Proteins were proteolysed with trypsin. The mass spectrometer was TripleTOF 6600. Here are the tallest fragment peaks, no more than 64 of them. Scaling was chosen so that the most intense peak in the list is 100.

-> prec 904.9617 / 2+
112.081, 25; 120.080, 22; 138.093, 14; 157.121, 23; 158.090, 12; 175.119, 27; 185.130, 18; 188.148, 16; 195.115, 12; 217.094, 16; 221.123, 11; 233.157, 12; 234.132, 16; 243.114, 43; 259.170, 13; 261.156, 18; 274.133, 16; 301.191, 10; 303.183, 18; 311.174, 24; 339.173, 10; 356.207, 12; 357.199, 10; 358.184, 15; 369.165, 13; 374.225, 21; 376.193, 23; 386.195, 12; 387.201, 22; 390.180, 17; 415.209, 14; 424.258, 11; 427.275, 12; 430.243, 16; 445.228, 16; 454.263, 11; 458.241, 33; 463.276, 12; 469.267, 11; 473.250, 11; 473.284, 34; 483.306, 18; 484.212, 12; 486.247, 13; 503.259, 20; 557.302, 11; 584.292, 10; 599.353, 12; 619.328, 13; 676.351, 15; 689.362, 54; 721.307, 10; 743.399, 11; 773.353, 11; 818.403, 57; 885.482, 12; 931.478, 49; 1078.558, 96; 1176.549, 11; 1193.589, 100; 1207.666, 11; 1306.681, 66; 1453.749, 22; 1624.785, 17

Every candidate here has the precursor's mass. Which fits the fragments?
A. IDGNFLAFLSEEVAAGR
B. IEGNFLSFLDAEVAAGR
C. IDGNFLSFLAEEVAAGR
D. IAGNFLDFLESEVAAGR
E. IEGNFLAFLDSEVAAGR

The answer is D. b and y ions matched in the spectrum: 6 for A, 3 for B, 5 for C, 13 for D and 4 for E.

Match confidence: firm
Explained peaks: 120.080 [imm F]; 158.090 [y1-NH3]; 175.119 [y1]; 185.130 [b2]; 303.183 [y3]; 339.173 [b4-NH3]; 356.207 [y4-H2O]; 390.180 [internal AGNF]; 473.284 [y5]; 486.247 [b5-NH3]; 503.259 [b5]; 689.362 [y7]; 818.403 [y8]; 931.478 [y9]; 1078.558 [y10]; 1176.549 [y11-NH3]; 1193.589 [y11]; 1306.681 [y12]; 1453.749 [y13]; 1624.785 [y15]